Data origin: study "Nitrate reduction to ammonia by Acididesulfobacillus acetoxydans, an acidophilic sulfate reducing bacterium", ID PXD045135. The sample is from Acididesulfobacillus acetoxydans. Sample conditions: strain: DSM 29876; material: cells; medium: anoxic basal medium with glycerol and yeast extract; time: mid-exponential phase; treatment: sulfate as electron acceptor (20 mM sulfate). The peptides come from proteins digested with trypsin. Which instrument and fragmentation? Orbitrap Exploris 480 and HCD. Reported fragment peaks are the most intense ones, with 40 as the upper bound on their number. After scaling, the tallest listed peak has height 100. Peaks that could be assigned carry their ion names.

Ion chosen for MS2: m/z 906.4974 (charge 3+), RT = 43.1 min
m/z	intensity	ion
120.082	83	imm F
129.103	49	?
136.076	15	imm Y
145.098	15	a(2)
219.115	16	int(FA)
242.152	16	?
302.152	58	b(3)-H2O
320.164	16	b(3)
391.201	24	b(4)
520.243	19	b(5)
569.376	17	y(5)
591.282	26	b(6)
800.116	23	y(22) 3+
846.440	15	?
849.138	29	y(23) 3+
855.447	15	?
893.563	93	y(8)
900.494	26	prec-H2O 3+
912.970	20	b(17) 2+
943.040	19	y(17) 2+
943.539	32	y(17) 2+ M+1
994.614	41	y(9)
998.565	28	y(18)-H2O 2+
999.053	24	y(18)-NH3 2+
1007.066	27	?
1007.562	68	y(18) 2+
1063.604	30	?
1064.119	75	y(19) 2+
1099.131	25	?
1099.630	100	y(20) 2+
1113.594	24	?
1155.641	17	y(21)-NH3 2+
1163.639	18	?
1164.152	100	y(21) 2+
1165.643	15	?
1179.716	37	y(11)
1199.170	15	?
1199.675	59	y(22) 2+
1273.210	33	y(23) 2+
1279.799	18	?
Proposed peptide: ATFAEALQ[Deamidated]DAEKYVGKTPNILALPR
Certainty: 70%
Lower-ranked matches: ATFAEALQDAEKYVGKTPNILALPR via the M+1 peak (10%); another sequence or form (20%)
From protein: LarA-like N-terminal domain-containing protein (DEACI_0069, A0A8S0XB46)
Species: Acididesulfobacillus acetoxydans
Neutral mass: 2716.470 Da